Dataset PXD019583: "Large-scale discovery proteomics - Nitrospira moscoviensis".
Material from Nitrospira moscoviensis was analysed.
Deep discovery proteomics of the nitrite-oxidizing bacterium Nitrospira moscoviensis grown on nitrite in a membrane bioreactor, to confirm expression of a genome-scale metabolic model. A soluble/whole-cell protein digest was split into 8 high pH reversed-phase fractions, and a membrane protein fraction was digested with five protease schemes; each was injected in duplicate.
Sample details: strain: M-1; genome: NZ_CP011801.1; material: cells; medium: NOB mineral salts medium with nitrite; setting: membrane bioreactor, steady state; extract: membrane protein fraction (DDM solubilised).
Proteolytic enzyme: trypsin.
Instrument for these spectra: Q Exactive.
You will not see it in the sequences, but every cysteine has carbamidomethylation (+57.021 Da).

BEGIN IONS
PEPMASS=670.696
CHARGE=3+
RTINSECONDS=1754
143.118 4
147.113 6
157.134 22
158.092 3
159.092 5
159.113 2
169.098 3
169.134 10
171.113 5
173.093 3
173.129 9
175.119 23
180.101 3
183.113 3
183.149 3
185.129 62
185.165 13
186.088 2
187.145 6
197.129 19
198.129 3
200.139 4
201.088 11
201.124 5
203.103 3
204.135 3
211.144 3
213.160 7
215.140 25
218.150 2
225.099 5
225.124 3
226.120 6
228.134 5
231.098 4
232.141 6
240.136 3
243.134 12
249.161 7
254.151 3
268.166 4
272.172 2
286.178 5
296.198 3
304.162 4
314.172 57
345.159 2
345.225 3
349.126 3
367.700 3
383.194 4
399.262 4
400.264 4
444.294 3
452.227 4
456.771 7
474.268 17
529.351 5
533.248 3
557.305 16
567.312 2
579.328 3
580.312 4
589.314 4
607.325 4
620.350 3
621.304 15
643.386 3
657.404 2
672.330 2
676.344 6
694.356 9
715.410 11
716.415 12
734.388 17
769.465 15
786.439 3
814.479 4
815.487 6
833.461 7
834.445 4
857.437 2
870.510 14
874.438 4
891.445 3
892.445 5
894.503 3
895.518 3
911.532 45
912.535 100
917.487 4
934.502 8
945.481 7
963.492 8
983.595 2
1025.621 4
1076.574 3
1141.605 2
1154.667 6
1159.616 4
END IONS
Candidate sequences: {"EIVQHSPTALTVIM(ox)GLER": "confident, 99%"}
Modified residues: oxidation on M14; Molecular formula: C87H148N24O28S; Calculated mass: 2009.0616 Da; Intensity explained: 29%; Backbone bonds with an ion: 11 of 17; Source protein: Band 7 domain-containing protein (NITMOv2_1147, A0A0K2G9F0); Protein's organism: Nitrospira moscoviensis; Precursor neutral mass: 2009.066 Da
Peaks accounted for: 158.09 (y1-NH3) | 175.12 (y1) | 215.14 (a2) | 225.12 (b2-H2O) | 243.13 (b2) | 268.17 (int. TAL-H2O) | 286.18 (int. TAL) | 304.16 (y2) | 367.70 (y6++) | 452.23 (int. VQHS) | 474.27 (y4) | 557.31 (y5-CH4SO) | 579.33 (a5) | 580.31 (b11-H2O++) | 589.31 (b11++) | 607.33 (b5) | 621.30 (y5) | 676.34 (b6-H2O) | 694.36 (b6) | 734.39 (y6) | 833.46 (y7) | 870.51 (y8-CH4SO) | 874.44 (b8-H2O) | 917.49 (y8-NH3) | 934.50 (y8) | 945.48 (b9-H2O) | 963.49 (b9) | 983.60 (y9-CH4SO) | 1076.57 (b10) | 1159.62 (b11-H2O)
Likely co-fragmented peptide: IAEIPVGEALIGR/2 at m/z 669.39, with 185.13 (b2) | 232.14 (y2) | 314.17 (b3) | 345.23 (y3) | 529.35 (y5) | 715.41 (y7) | 814.48 (y8) | 911.53 (y9)